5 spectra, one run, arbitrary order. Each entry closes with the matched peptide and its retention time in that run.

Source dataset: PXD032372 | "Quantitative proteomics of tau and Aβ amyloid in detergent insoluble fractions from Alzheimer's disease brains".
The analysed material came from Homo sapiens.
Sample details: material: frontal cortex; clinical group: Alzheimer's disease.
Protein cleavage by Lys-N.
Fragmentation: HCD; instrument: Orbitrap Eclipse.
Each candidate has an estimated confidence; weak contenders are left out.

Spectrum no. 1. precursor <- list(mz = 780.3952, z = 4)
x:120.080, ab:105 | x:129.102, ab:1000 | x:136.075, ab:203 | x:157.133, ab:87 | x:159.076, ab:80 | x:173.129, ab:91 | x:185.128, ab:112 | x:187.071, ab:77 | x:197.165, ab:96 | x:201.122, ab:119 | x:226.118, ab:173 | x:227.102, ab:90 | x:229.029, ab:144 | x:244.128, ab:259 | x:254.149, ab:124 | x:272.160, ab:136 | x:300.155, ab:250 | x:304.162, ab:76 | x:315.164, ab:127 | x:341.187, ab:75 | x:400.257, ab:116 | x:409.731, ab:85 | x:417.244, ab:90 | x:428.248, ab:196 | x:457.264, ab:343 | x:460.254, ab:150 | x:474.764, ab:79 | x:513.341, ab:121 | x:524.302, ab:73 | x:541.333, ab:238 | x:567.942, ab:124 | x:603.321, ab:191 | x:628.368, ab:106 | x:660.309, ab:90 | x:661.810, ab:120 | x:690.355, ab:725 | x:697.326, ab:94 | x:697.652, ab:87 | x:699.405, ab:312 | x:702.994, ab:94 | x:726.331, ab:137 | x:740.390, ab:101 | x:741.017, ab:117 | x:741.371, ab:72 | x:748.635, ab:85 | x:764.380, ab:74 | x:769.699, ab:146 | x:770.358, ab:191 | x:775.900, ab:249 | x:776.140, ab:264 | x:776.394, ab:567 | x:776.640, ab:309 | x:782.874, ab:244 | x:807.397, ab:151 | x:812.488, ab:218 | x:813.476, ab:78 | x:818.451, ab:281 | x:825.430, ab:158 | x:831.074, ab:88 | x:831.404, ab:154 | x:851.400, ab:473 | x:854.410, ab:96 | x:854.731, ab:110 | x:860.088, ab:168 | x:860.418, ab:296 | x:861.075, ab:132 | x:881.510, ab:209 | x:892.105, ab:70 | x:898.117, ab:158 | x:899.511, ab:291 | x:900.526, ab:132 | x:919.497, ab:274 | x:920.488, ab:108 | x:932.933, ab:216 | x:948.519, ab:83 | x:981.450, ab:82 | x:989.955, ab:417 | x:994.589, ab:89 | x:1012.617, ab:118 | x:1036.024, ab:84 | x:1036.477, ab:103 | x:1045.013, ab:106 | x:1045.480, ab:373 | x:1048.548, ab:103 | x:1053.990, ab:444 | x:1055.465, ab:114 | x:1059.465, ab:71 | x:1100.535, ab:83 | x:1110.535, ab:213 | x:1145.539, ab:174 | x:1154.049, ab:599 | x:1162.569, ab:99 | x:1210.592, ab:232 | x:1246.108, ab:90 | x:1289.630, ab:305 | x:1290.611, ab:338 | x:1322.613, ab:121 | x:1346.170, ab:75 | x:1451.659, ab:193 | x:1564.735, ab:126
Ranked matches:
1. KDALLSALSIQNYHLEC(+57.02)NETKSWIRE, 99%
Fragment assignments: 304.16 (y2), 417.24 (y3), 603.32 (y4), 690.36 (y5), 818.45 (y6), 409.73 (y6^2), 919.50 (y7), 460.25 (y7^2), 1048.55 (y8), 1162.57 (y9), 1322.61 (y10), 661.81 (y10^2), 1451.66 (y11), 726.33 (y11^2), 1564.74 (y12), 782.87 (y12^2), 851.40 (y13^2), 567.94 (y13^3), 932.93 (y14^2), 989.96 (y15^2), 660.31 (y15^3), 1053.99 (y16^2), 702.99 (y16^3), 1110.54 (y17^2), 1154.05 (y18^2), 769.70 (y18^3), 1210.59 (y19^2), 807.40 (y19^3), 1246.11 (y20^2), 831.07 (y20^3), 1289.63 (y21^2), 860.09 (y21^3), 1346.17 (y22^2), 244.13 (b2), 315.16 (b3), 428.25 (b4), 541.33 (b5), 628.37 (b6), 699.41 (b7), 812.49 (b8), 899.51 (b9), 1012.62 (b10), 1036.02 (b18^2), 1100.54 (b19^2), 1145.54 (y9-NH3), 981.45 (y15-NH3^2), 1045.48 (y16-NH3^2), 226.12 (b2-H2O), 227.10 (b2-NH3), 524.30 (b5-NH3), 881.51 (b9-H2O), 994.59 (b10-H2O), 400.26 (a4), 513.34 (a5), 775.90 (parent-H2O^4), 776.14 (parent-NH3^4), 157.13 (AL-CO internal), 159.08 (SA internal), 173.13 (LS-CO internal), 185.13 (AL internal), 187.07 (DA internal), 201.12 (LS internal), 254.15 (LSA-H2O internal), 272.16 (LSA internal), 300.16 (DAL internal), 136.08 (Imm-Y), 776.39 (parent-NH3^4 13C), 776.64 (parent-NH3^4 13C2), 831.40 (y20^3 13C), 860.42 (y21^3 13C)
RT: 84.5 min

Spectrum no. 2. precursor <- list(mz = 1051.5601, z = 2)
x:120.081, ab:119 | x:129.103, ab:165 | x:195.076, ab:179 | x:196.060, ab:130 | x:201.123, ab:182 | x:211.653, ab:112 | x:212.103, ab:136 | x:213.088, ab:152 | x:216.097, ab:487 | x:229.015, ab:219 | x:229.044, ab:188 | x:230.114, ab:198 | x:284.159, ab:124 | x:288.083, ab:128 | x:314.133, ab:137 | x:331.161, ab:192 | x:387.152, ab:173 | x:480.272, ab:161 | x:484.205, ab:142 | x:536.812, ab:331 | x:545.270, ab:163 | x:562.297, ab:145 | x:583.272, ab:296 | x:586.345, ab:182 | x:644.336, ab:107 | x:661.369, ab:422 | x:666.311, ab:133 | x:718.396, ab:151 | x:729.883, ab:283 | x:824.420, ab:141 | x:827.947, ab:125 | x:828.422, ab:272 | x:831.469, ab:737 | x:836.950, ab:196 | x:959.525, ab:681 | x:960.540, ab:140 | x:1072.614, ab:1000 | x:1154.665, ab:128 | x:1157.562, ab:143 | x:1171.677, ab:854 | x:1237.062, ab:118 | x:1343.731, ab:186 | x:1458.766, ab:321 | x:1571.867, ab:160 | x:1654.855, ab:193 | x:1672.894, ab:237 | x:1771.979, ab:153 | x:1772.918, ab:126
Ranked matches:
1. KFTANVGIQIVGDDLTVTNP, 99%
Fragment assignments: 230.11 (y2), 331.16 (y3), 1654.86 (y16), 562.30 (b5), 661.37 (b6), 718.40 (b7), 831.47 (b8), 959.53 (b9), 1072.61 (b10), 536.81 (b10^2), 1171.68 (b11), 586.35 (b11^2), 1343.73 (b13), 1458.77 (b14), 729.88 (b14^2), 1571.87 (b15), 1672.89 (b16), 836.95 (b16^2), 1771.98 (b17), 212.10 (y2-H2O), 213.09 (y2-NH3), 314.13 (y3-NH3), 545.27 (b5-NH3), 644.34 (b6-NH3), 1154.67 (b11-NH3), 827.95 (b16-H2O^2), 828.42 (b16-NH3^2), 201.12 (TV internal), 216.10 (TN internal), 288.08 (GDD internal), 387.15 (VGDD internal), 120.08 (Imm-F)
RT: 95.4 min

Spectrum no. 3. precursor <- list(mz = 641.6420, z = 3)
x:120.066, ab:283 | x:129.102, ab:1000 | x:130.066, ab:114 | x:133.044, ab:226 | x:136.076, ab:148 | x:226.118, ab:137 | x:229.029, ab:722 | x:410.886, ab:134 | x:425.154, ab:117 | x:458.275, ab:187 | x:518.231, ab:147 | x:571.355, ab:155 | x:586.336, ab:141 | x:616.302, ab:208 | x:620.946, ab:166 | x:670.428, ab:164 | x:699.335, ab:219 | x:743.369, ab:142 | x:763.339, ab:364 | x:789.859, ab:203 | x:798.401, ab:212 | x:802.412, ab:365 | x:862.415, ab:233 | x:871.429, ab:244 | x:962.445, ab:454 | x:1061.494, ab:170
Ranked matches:
1. KWGTLTDC(+57.02)VVM(+15.99)RDPQT, 99%
Fragment assignments: 120.07 (y1), 616.30 (y5), 763.34 (y6), 862.42 (y7), 586.34 (b5), 802.41 (b7), 962.45 (b8), 1061.49 (b9), 789.86 (b13^2), 133.04 (Imm-C(cam))
RT: 57.2 min

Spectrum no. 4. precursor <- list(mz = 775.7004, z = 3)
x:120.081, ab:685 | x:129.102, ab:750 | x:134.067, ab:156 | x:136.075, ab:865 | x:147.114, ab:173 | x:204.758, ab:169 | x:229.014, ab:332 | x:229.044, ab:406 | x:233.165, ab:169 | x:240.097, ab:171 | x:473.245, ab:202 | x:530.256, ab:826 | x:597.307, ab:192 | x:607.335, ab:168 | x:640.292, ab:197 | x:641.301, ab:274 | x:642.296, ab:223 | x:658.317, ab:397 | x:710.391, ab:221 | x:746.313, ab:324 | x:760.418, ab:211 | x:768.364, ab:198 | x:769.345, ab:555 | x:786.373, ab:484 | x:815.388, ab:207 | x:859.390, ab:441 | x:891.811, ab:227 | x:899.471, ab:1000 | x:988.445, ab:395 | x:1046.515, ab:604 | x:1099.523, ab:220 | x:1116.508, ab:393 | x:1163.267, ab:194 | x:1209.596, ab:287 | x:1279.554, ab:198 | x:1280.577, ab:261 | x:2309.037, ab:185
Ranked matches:
1. KIDC(+57.02)DNLEQYFIQQGGGPDK, 99%
Fragment assignments: 147.11 (y1), 530.26 (y6), 658.32 (y7), 786.37 (y8), 899.47 (y9), 1046.52 (y10), 1209.60 (y11), 746.31 (b6), 859.39 (b7), 988.45 (b8), 1116.51 (b9), 1279.55 (b10), 640.29 (b10^2), 129.10 (y1-H2O), 641.30 (y7-NH3), 768.36 (y8-H2O), 769.35 (y8-NH3), 120.08 (Imm-F), 136.08 (Imm-Y)
RT: 78.1 min

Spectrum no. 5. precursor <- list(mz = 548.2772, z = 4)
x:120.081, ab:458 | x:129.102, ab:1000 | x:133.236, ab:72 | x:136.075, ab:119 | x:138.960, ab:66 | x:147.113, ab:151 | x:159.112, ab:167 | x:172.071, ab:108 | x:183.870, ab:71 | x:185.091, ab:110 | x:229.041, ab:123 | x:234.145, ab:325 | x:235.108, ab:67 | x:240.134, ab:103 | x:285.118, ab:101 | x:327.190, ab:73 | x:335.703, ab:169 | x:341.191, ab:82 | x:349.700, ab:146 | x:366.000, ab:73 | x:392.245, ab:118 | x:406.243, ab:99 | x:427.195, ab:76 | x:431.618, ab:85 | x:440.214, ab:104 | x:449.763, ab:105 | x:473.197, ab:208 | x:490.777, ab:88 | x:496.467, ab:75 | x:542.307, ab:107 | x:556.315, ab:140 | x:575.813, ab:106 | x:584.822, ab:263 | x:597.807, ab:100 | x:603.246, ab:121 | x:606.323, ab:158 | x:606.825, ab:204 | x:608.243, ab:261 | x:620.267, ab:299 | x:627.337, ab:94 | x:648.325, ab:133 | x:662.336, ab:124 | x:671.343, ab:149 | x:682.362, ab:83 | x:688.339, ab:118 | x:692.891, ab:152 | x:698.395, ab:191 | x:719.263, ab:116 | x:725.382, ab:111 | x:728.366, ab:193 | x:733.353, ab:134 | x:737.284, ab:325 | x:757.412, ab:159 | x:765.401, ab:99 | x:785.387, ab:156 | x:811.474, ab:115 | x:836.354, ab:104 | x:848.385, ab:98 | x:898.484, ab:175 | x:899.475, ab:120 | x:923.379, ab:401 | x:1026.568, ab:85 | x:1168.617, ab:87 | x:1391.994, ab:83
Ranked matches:
1. KRGDQLLSVNGVSVEGEHHE, 99%
Fragment assignments: 285.12 (y2), 608.24 (y5), 737.28 (y6), 836.35 (y7), 923.38 (y8), 698.40 (b6), 349.70 (b6^2), 811.47 (b7), 406.24 (b7^2), 449.76 (b8^2), 556.32 (b10^2), 584.82 (b11^2), 341.19 (b6-NH3^2), 490.78 (b9-NH3^2), 575.81 (b11-H2O^2)
RT: 43.3 min